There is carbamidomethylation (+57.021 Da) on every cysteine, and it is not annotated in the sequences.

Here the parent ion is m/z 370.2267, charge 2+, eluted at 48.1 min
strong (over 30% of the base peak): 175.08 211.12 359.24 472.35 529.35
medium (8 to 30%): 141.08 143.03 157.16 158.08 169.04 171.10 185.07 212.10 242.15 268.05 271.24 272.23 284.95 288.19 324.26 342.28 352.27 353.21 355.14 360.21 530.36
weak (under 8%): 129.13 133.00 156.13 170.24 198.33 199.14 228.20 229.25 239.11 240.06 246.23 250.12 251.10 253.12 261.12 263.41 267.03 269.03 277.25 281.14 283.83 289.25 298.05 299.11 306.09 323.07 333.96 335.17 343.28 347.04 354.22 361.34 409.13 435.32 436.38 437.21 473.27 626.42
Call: LPGPSLR
Estimated confidence: 95%
Mods: none
Formula: C33H58N10O9
Mass error: +0.0 ppm
Order not fixed by the main ion series: P4-S5
Fragment matches: 211.12: b2+, 529.35: y5+, 175.08: y1+, 472.35: y4+, 288.19: y2+, 271.24: y2-NH3+, 268.05: b3+, 157.16: y1-H2O+, 530.36: y5+ isotope, 250.12: b3-H2O+, 473.27: y4+ isotope, 626.42: y6+, 240.06: a3+

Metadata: This one is from Arabidopsis thaliana. Recorded for this sample: treatment: CLE45 peptide; material: roots; dose: 20 nM; time: 3 h treatment; extract: anti-GFP immunoprecipitate, gel lane 15-250 kDa. Protease for the digest: trypsin. The measurements were made on Orbitrap Fusion. MS2 resolution: low (0.5 m/z tolerance).